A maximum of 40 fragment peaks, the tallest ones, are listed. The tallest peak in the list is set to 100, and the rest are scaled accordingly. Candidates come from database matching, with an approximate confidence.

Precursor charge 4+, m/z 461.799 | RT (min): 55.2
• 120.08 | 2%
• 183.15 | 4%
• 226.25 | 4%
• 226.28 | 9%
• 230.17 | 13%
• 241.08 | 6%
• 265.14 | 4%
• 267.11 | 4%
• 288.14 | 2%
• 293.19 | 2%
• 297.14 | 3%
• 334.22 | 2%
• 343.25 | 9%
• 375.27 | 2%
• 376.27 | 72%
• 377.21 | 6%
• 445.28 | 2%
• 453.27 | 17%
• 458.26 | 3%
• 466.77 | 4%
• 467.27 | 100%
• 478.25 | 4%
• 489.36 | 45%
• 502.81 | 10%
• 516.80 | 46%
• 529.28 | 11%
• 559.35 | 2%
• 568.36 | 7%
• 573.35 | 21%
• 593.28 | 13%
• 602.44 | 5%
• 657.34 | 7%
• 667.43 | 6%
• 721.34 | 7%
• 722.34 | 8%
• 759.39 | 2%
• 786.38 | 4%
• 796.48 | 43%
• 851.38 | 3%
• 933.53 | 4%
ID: [TMT6plex]-LPQVEHVLPLLK[TMT6plex]
Confidence in the match: 99%
Modified residues: a TMT 6/10/11-plex tag on the N-terminus and a TMT 6/10/11-plex tag on K12
Formula: C82[13C]8H152N18[15N]2O20
Monoisotopic mass: 1843.1701 Da
Bond coverage: 10 of 11
Source protein: Exosome RNA helicase MTR4 (MTREX, P42285)
Taxon: Homo sapiens
Observed mass: 1843.167 Da
Order not fixed by the main ion series: P2-Q3
Ion assignments:
mz,ion
467.27,b6(2+)
376.27,y1
516.80,b7(2+)
489.36,y2
796.48,b5
573.35,b8(2+)
230.17,whole tag
343.25,b1
568.36,b3
667.43,b4
602.44,y3
933.53,b6
267.11,internal-EH
458.26,b6-H2O(2+)

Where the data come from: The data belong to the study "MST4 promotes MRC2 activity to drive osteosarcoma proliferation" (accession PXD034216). The sample was sourced from Homo sapiens. Sample conditions: strain: SaOS-2; material: osteosarcoma cells; tmt mix: MST4 overexpression and empty vector control, three replicates each. For digestion, trypsin was used. Setup: Orbitrap Fusion, HCD.